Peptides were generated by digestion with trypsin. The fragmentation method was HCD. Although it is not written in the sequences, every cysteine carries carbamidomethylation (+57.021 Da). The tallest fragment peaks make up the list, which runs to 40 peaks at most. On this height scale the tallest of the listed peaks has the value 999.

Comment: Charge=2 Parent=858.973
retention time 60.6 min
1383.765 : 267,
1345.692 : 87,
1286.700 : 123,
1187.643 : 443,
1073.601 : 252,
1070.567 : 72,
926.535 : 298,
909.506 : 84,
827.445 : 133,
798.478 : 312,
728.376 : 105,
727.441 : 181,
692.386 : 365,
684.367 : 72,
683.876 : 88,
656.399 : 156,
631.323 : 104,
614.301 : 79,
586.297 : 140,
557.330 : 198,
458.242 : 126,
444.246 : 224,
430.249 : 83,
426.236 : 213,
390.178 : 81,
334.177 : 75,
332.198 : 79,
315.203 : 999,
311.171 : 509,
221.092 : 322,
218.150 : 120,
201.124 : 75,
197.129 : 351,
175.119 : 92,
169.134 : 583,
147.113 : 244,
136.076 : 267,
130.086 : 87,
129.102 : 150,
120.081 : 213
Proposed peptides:
1) YGLPVNFQAAVIEPAK (confidence 99%)
Modifications: none
Chemical formula: C81H125N19O22
Calculated monoisotopic mass: 1715.9247 Da
Intensity explained: 88%
Bond coverage: 13 of 15
Neutral mass: 1715.931 Da
Order not fixed by the main ion series: Y1-G2, P4-V5
Peak assignments:
1383.765 : 267 = y13,
1345.692 : 87 = unassigned,
1286.700 : 123 = unassigned,
1187.643 : 443 = y11,
1073.601 : 252 = y10,
1070.567 : 72 = unassigned,
926.535 : 298 = y9,
909.506 : 84 = y9-NH3,
827.445 : 133 = unassigned,
798.478 : 312 = y8,
728.376 : 105 = unassigned,
727.441 : 181 = y7,
692.386 : 365 = y13 2+,
684.367 : 72 = unassigned,
683.876 : 88 = y13-NH3 2+,
656.399 : 156 = y6,
631.323 : 104 = unassigned,
614.301 : 79 = unassigned,
586.297 : 140 = PVNFQ internal,
557.330 : 198 = y5,
458.242 : 126 = PVNF internal,
444.246 : 224 = y4,
430.249 : 83 = unassigned,
426.236 : 213 = y4-H2O,
390.178 : 81 = NFQ internal,
334.177 : 75 = b3,
332.198 : 79 = unassigned,
315.203 : 999 = y3,
311.171 : 509 = PVN internal,
221.092 : 322 = b2,
218.150 : 120 = y2,
201.124 : 75 = y2-NH3,
197.129 : 351 = PV internal,
175.119 : 92 = unassigned,
169.134 : 583 = PV-CO internal,
147.113 : 244 = y1,
136.076 : 267 = Y immonium,
130.086 : 87 = y1-NH3,
129.102 : 150 = y1-H2O,
120.081 : 213 = F immonium